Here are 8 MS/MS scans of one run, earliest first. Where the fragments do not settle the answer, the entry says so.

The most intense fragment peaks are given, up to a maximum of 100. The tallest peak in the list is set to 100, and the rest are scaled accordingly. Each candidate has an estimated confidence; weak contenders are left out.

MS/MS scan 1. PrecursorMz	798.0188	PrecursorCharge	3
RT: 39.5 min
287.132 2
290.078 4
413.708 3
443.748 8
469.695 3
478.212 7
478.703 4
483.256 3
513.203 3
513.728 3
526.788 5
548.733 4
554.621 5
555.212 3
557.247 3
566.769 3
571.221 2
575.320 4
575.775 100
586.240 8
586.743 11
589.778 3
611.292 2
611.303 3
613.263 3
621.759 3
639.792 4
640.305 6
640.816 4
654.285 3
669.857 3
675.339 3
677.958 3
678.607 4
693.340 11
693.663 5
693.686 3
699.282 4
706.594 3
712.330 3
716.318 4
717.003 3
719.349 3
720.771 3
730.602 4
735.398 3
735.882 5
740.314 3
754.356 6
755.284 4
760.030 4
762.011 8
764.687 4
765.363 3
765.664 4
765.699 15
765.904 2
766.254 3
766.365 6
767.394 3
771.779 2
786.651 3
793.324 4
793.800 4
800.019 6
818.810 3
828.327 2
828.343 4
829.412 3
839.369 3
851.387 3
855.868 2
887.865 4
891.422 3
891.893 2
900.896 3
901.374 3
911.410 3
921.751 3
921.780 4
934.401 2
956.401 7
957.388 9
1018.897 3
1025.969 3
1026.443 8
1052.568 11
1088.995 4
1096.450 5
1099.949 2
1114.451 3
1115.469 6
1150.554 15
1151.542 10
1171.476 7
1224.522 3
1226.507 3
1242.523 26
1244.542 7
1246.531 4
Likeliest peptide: SEPEQQEGASAGAPS[+79.9663]PTLELASR (confidence 0.85); or SEPEQQEGASAGAPSPT[+79.9663]LELASR (confidence 0.05); or SEPEQQEGASAGAPSPTLELAS[+79.9663]R (confidence 0.05)
These differ only in where the modification sits.
Chemical formula: C95H155N28O42P
Monoisotopic mass: 2391.0591 Da
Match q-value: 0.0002
Neutral mass: 2391.035 Da
Peptide ends: one end was not made by the enzyme
Annotated peaks under the best match: 287.13: int(GASA) | 443.75: y8²⁺ | 526.79: y10-H3PO4²⁺ | 566.77: y10-H2O²⁺ | 571.22: b5 | 575.32: y5 | 575.78: y10²⁺ | 611.29: y11²⁺ | 639.79: y12²⁺ | 669.86: y14-H3PO4²⁺ | 675.34: y13²⁺ | 699.28: b6 | 754.36: y15²⁺ | 765.36: precursor-H3PO4³⁺ | 828.34: b7 | 911.41: y18²⁺ | 956.40: b9 | 1052.57: y10-H3PO4 | 1096.45: b11-H2O | 1114.45: b11 | 1150.55: y10 | 1171.48: b12 | 1224.52: b13-H2O | 1242.52: b13

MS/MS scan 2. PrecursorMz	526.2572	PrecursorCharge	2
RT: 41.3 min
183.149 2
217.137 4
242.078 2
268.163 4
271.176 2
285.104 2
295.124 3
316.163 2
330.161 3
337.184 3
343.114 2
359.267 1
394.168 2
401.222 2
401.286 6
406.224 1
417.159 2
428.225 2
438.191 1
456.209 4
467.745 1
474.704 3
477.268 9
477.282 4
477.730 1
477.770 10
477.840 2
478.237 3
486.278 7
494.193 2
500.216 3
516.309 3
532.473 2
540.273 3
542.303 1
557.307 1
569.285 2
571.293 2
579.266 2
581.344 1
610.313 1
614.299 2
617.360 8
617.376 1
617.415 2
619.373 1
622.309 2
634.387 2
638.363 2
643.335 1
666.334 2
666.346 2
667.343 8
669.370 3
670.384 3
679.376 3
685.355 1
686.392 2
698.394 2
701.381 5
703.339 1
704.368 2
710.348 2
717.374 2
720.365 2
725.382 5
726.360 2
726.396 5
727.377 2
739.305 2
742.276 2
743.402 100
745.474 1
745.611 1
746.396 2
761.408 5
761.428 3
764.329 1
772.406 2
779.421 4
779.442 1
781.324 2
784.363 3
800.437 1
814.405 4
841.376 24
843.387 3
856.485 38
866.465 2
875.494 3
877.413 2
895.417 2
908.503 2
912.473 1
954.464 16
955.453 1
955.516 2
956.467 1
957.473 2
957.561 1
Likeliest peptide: PIGS[+79.9663]TDLLR (confidence 0.98)
Chemical formula: C42H75N12O17P
Monoisotopic mass: 1050.5111 Da
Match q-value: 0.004
Neutral mass: 1050.500 Da
Annotated peaks: 183.15: a2 | 268.16: b3 | 271.18: y2-NH3 | 337.18: b4-H3PO4 | 401.29: y3 | 417.16: b4-H2O | 477.27: precursor-H3PO4²⁺ | 477.73: y8²⁺ | 477.77: precursor-H3PO4²⁺ iso1 | 516.31: y4 | 617.36: y5 | 666.35: b7-H3PO4 | 686.39: y6-H3PO4 | 743.40: y7-H3PO4 | 764.33: b7 | 779.42: b8-H3PO4 | 784.36: y6 | 841.38: y7 | 856.49: y8-H3PO4 | 877.41: b8 | 954.46: y8

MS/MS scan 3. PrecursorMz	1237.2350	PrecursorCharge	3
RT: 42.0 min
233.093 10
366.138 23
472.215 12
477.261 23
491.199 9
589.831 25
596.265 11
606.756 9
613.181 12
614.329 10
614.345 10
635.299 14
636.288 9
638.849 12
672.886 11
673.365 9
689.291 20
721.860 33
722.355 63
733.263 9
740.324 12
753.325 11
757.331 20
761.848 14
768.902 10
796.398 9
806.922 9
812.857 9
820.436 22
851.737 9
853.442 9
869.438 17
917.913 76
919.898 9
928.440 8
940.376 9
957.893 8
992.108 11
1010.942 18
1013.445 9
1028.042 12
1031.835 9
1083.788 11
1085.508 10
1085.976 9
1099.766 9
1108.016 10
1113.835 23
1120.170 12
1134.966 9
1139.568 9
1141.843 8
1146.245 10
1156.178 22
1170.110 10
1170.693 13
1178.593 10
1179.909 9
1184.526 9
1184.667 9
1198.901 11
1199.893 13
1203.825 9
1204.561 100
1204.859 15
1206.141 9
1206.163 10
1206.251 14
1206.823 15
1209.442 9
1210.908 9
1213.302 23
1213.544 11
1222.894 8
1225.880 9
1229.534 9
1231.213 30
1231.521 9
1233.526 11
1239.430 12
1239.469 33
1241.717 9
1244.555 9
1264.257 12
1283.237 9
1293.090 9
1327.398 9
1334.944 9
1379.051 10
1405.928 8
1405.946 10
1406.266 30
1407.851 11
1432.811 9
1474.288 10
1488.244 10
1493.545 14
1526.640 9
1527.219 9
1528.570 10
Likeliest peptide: WGQPPS[+79.9663]PTPVPRPPDADPNT[+79.9663]PS[+79.9663]PKPLEGRPER (confidence 0.35)
Neutral mass: 3708.683 Da
Annotated peaks: 477.26: y8²⁺ | 589.83: y10²⁺ | 614.35: y5 | 635.30: b6-H3PO4 | 721.86: y12²⁺ | 733.26: b6 | 796.40: b15-H3PO4²⁺ | 917.91: y15²⁺ | 1010.94: y17²⁺ | 1204.56: precursor-H3PO4³⁺ | 1231.21: precursor-H2O³⁺

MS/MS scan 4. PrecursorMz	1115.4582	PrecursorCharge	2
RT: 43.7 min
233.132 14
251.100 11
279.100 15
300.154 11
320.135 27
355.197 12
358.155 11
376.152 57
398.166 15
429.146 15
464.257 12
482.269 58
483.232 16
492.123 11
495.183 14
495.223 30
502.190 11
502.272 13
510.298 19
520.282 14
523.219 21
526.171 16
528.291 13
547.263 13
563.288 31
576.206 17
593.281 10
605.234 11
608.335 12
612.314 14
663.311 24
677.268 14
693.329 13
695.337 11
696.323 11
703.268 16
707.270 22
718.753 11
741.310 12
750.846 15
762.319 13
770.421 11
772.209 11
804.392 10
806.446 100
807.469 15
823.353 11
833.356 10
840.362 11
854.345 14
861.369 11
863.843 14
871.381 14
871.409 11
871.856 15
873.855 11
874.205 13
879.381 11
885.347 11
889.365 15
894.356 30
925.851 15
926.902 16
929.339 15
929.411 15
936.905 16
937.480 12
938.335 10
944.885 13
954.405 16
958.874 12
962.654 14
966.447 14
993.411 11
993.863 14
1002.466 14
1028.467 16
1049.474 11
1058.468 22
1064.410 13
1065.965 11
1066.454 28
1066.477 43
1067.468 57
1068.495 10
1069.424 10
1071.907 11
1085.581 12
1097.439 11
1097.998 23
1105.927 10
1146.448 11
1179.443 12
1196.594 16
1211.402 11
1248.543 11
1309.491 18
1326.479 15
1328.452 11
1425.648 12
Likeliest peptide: PYDFS[+79.9663]DTEEEMPQVHTPK (confidence 0.80)
Neutral mass: 2228.902 Da
Annotated peaks: 233.13: a2 | 376.15: b3 | 464.26: y4-H2O | 482.27: y4 | 495.22: a4 | 523.22: b4 | 563.29: int(PQVHT) | 707.27: b6-H3PO4 | 762.32: y13-NH3²⁺ | 806.45: y7 | 854.35: y14²⁺ | 894.36: b15-H3PO4²⁺ | 937.48: y8 | 944.89: b16-H3PO4²⁺ | 993.41: b17-H3PO4²⁺ | 993.86: b16²⁺ | 1066.48: precursor-H3PO4²⁺ | 1326.48: b11-H3PO4 | 1425.65: y12

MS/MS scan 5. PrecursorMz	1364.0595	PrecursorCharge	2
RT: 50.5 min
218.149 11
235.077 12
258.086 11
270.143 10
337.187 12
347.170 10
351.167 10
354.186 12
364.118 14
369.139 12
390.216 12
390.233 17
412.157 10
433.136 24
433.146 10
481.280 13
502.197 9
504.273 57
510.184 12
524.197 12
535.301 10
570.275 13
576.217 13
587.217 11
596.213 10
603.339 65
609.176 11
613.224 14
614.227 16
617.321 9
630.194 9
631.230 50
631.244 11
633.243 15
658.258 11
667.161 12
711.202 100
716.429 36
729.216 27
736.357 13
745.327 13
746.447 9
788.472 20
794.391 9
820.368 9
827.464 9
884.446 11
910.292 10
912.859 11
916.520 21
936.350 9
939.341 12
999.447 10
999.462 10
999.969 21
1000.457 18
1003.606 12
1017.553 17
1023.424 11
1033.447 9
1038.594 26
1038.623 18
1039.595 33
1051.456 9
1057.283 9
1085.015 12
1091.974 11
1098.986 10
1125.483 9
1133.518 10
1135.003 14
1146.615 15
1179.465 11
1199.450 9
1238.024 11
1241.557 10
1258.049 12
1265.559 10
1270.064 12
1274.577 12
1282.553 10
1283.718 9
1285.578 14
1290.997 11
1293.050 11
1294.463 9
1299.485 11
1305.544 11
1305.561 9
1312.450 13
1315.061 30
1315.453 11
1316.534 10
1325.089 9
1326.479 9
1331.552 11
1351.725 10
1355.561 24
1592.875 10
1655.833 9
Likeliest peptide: M[+15.9949]SES[+79.9663]PTPC[+57.0215]SGSSFEETEALVNTAAK at M+1 (confidence 0.90); or M[+15.9949]SESPT[+79.9663]PC[+57.0215]SGSSFEETEALVNTAAK at M+1 (confidence 0.05)
These differ only in where the modification sits.
Chemical formula: C108H173N28O48PS2
Monoisotopic mass: 2725.1136 Da
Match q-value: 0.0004
Neutral mass: 2726.104 Da (M+1 peak)
Annotated peaks under the best match: 218.15: y2 | 235.08: b2 | 364.12: b3 | 390.23: y4 | 433.14: b4-H3PO4 | 504.27: y5 | 603.34: y6 | 631.24: b6-H3PO4 | 711.20: b6-H2O | 716.43: y7 | 729.22: b6 | 916.52: y9 | 999.46: y19²⁺ | 999.97: y19²⁺ iso1 | 1017.55: y10 | 1146.62: y11 | 1238.02: y23-NH3²⁺

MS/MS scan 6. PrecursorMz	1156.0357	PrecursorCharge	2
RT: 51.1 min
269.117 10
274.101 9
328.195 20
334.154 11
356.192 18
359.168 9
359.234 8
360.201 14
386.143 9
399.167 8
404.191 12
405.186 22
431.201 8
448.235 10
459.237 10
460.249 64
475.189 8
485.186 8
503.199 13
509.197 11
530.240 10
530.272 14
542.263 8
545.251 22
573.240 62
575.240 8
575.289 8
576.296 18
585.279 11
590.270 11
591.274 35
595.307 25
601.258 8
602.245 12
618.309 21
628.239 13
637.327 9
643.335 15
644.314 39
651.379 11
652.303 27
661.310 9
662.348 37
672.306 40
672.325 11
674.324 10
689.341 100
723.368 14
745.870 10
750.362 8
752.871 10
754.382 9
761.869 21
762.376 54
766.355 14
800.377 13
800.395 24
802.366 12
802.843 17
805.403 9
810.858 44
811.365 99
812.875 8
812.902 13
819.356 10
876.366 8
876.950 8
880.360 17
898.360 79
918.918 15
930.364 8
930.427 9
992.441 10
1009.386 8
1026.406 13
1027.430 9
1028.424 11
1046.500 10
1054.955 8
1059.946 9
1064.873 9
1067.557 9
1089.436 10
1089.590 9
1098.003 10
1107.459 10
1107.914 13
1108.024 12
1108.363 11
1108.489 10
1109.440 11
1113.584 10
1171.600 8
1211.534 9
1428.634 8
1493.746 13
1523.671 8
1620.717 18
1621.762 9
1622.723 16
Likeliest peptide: FWAANVPPSEALQPSSS[+79.9663]PSTR at M+2 (confidence 0.75); or FWAANVPPSEALQPSS[+79.9663]SPSTR at M+2 (confidence 0.10); or FWAANVPPSEALQPS[+79.9663]SSPSTR at M+2 (confidence 0.05)
These differ only in where the modification sits.
Neutral mass: 2310.057 Da (M+2 peak)
Annotated peaks under the best match: 334.15: b2 | 356.19: int(AANV) | 405.19: b3 | 460.25: y4 | 573.24: b5-NH3 | 590.27: b5 | 591.27: b5 iso1 | 595.31: int(PPSEAL) | 672.31: b6-NH3 | 689.34: b6 | 761.87: y15-H3PO4²⁺ | 762.38: y15-H3PO4²⁺ iso1 | 800.40: y8-H3PO4 | 802.37: y15-NH3²⁺ | 810.86: y15²⁺ | 811.37: y15²⁺ iso1 | 880.36: y8-H2O | 898.36: y8 | 1009.39: y9-NH3 | 1026.41: y9 | 1523.67: y14 | 1620.72: y15

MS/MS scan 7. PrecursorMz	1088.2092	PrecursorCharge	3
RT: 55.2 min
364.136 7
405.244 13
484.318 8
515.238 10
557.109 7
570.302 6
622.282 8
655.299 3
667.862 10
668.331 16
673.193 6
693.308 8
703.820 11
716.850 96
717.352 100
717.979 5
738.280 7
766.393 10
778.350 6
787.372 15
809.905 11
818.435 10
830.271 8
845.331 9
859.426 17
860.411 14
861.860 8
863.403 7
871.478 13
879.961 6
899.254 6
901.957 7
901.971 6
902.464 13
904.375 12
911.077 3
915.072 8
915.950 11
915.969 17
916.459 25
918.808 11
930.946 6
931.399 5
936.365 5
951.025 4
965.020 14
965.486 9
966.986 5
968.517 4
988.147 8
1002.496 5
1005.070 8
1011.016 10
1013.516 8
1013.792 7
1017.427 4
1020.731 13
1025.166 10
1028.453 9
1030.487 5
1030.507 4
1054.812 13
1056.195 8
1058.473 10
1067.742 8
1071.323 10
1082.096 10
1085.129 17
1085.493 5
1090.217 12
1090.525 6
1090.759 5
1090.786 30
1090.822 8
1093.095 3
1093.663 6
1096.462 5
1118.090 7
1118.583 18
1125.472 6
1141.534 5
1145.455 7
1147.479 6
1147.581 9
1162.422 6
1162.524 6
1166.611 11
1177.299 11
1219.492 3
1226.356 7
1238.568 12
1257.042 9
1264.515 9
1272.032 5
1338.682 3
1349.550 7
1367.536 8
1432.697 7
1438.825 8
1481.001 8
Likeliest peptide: TLSPDPEERPGAEGAPLLPPPLPPPS[+79.9663]PPGSGR (confidence 0.60)
Neutral mass: 3261.606 Da
Annotated peaks: 570.30: y6 | 667.86: y14-H3PO4²⁺ | 668.33: y13²⁺ | 716.85: y14²⁺ | 717.35: y14²⁺ iso1 | 859.43: b17²⁺ | 915.97: b18²⁺ | 931.40: y9 | 1028.45: y10 | 1118.09: b22²⁺ | 1118.58: b22²⁺ iso1 | 1141.53: y11 | 1162.52: b11-NH3 | 1166.61: b23²⁺ | 1432.70: y14

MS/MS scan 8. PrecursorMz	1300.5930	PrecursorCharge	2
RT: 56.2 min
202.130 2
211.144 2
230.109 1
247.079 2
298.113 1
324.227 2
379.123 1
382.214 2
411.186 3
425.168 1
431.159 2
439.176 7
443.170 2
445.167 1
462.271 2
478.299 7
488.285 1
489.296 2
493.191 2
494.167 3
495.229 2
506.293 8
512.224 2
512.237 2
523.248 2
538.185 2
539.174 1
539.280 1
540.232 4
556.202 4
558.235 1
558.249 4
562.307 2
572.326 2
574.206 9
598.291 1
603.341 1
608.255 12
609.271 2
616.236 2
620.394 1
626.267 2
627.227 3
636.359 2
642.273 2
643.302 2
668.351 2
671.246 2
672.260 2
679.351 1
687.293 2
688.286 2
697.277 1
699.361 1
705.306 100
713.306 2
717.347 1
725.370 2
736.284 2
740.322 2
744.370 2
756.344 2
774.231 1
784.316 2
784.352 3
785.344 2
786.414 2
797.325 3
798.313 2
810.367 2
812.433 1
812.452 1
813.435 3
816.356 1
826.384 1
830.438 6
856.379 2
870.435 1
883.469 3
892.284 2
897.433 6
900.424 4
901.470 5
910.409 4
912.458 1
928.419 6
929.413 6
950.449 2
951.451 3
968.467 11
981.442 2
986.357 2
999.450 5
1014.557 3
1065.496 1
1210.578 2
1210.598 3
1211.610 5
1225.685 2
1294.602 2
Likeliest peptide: AGSNEDPILAPSGT[+79.9663]PPPTIPPDETF (confidence 0.85)
Chemical formula: C112H171N26O43P
Monoisotopic mass: 2599.1731 Da
Neutral mass: 2599.171 Da
Peptide ends: one end was not made by the enzyme
Annotated peaks: 211.14: int(PI) | 324.23: int(PIL) | 493.19: y4-H2O | 506.29: int(PPPTI) | 540.23: int(PPDET) | 556.20: b6-H2O | 574.21: b6 | 608.26: y5 | 687.29: y6-H2O | 705.31: y6 | 784.35: b8 | 897.43: b9 | 950.45: b10-H2O | 951.45: b10-NH3 | 968.47: b10 | 1210.60: y11 | 1211.61: y11 iso1

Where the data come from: The analysed material came from Homo sapiens. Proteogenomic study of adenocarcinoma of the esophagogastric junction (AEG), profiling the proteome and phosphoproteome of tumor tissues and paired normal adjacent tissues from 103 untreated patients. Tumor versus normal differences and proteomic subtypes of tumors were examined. Digest: trypsin. Instrument used: autoflex.